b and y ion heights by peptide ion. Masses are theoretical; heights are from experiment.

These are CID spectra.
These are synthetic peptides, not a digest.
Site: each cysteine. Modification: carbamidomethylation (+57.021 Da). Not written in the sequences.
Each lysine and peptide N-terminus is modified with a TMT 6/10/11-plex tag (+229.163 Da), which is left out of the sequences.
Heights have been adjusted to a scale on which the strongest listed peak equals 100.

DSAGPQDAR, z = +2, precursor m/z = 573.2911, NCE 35
175.119	5 "y1+"
246.156	57 "y2+"
345.197	12 "b1+"
361.183	2 "y3+"
432.229	4 "b2+"
503.266	9 "b3+"
560.288	9 "b4+"
586.294	2 "y5+"
643.316	4 "y6+"
714.353	4 "y7+"
785.399	5 "b6+"
801.385	14 "y8+"
900.426	100 "b7+"
971.463	6 "b8+"

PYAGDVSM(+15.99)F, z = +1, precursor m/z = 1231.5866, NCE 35
490.286	10 "b2+"
561.323	12 "b3+"
618.345	5 "b4+"
733.372	100 "b5+"
832.440	48 "b6+"
919.472	28 "b7+"
1066.508	19 "b8+"

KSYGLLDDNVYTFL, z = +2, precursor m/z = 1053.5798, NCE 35
543.281	2 "y4+"
587.428	5 "b1+"
618.374	38 "b7++"
674.460	2 "b2+"
675.887	51 "b8++"
732.909	59 "b9++"
782.443	100 "b10++"
837.523	8 "b3+"
863.974	71 "b11++"
894.545	8 "b4+"
914.498	57 "b12++"
986.447	1 "y8+"
988.032	35 "b13++"
1007.629	19 "b5+"
1120.713	7 "b6+"
1212.615	1 "y10+"
1235.740	16 "b7+"
1350.767	19 "b8+"
1464.810	4 "b9+"
1563.878	10 "b10+"
1726.942	5 "b11+"
1827.989	1 "b12+"

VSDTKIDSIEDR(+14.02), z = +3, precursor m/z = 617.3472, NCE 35
189.135	11 "y1+"
304.162	20 "y2+"
329.239	4 "b1+"
416.271	2 "b2+"
433.204	2 "y3+"
495.305	8 "b5++"
531.298	44 "b3+"
546.288	1 "y4+"
551.847	9 "b6++"
609.848	44 "y8++"
632.345	1 "b4+"
633.320	33 "y5+"
652.877	10 "b8++"
660.372	77 "y9++"
709.419	12 "b9++"
717.885	3 "y10++"
748.347	4 "y6+"
761.402	17 "y11++"
773.940	72 "b10++"
831.454	100 "b11++"
861.431	4 "y7+"

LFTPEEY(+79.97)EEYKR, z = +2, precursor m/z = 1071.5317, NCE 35
343.254	30 "b1+"
490.323	67 "b2+"
532.377	12 "y2+"
591.370	100 "b3+"
598.781	1 "y6++"
663.302	17 "y7++"
688.423	3 "b4+"
695.440	43 "y3+"
727.824	6 "y8++"
776.350	40 "y9++"
817.466	30 "b5+"
824.483	22 "y4+"
826.874	20 "y10++"
900.408	36 "y11++"
946.508	41 "b6+"
953.525	23 "y5+"
984.476	22 "b11++"
1189.538	5 "b7+"
1196.555	22 "y6+"
1318.581	15 "b8+"
1325.598	14 "y7+"
1447.623	23 "b9+"
1454.640	37 "y8+"
1551.693	79 "y9+"
1610.687	7 "b10+"
1652.741	22 "y10+"
1799.809	17 "y11+"
1967.944	11 "b11+"